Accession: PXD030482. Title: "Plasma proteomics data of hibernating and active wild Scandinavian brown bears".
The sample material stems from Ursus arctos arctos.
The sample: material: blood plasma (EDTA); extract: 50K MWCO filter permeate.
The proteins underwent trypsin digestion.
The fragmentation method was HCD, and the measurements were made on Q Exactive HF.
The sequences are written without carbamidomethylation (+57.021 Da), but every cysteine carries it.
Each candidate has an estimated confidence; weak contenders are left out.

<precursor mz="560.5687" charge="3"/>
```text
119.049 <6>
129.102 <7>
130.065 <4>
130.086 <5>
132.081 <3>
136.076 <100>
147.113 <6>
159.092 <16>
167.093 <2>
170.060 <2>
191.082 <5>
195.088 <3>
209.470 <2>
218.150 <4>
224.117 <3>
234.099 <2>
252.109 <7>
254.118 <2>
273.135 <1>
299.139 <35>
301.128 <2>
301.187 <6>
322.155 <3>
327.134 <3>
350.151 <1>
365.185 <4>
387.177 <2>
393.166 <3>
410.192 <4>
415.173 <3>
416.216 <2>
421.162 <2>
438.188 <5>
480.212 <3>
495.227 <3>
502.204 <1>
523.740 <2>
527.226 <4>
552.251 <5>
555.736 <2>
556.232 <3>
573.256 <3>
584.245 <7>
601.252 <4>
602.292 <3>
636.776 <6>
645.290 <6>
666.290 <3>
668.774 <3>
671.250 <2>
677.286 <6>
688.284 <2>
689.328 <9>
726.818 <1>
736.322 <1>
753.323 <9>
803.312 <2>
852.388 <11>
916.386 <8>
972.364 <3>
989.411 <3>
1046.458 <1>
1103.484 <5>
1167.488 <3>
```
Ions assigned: 147.11: y1 +K; 218.15: y2 +A; 365.19: y3 +M[Oxidation]; 480.21: y4 +D; 666.29: y5 +W; 753.32: y6 +S; 916.39: y7 +Y; 527.23: y8 2+ +H; 555.74: y9 2+ +G; 1167.49: y10 +G; 584.25: y10 2+; 677.29: y11 2+ +W; 327.13: b2 +YY; 129.10: y1-H2O; 130.09: y1-NH3; 301.19: y3-CH4SO; 416.22: y4-CH4SO; 602.29: y5-CH4SO; 689.33: y6-CH4SO; 852.39: y7-CH4SO; 495.23: y8-CH4SO 2+; 523.74: y9-CH4SO 2+; 1103.48: y10-CH4SO; 552.25: y10-CH4SO 2+; 645.29: y11-CH4SO 2+; 668.77: y11-NH3 2+; 299.14: a2; 167.09: internal-GH-CO; 195.09: internal-GH; 252.11: internal-GGH; 273.14: internal-HY-CO; 301.13: internal-HY; 322.16: internal-YW-CO; 350.15: internal-YW; 415.17: internal-GGHY; 438.19: internal-WGGH; 136.08: imm(Y); 159.09: imm(W)
Assignment: YYWGGHYSWDM[Oxidation]AK
ID confidence: almost certain, 99%
Formula: C80H98N18O21S
Theoretical neutral mass: 1678.6875 Da
Precursor error: -1.9 ppm
Matched intensity: 81%
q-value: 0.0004
Measured neutral mass: 1678.684 Da